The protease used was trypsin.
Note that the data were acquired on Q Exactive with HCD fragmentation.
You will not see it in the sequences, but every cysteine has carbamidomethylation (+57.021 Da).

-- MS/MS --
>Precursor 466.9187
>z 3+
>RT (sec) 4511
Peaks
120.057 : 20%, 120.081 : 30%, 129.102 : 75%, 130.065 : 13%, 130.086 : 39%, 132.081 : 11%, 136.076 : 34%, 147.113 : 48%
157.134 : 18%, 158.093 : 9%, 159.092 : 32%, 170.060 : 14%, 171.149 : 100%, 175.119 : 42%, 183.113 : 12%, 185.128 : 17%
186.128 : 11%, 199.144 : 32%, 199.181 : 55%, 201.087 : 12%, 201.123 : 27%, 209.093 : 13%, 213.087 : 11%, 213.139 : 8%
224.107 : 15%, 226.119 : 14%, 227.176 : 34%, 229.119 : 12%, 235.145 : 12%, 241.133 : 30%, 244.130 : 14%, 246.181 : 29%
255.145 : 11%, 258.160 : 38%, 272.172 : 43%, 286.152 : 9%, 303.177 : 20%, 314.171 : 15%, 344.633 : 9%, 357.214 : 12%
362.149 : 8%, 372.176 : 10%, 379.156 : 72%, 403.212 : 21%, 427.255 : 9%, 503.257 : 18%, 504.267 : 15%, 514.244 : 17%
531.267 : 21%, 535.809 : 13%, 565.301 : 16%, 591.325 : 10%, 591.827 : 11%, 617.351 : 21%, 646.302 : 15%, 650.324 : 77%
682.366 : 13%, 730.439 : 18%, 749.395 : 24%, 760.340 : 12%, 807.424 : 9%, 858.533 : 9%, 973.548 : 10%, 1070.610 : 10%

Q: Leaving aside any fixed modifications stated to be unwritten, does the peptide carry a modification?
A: None.

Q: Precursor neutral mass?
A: 1397.734 Da; that is (m/z − 1.00728) times 3.

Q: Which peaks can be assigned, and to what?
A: a2 (199.181), y2 (272.172), y1 (175.119), b2 (227.176), y3 (403.212), y4 (531.267), y4-17 (514.244), y5 (646.302), y6 (760.340), y2-17 (255.145), y1-17 (158.093)

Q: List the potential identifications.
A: LIIAEVNDQMPR (high, 99%)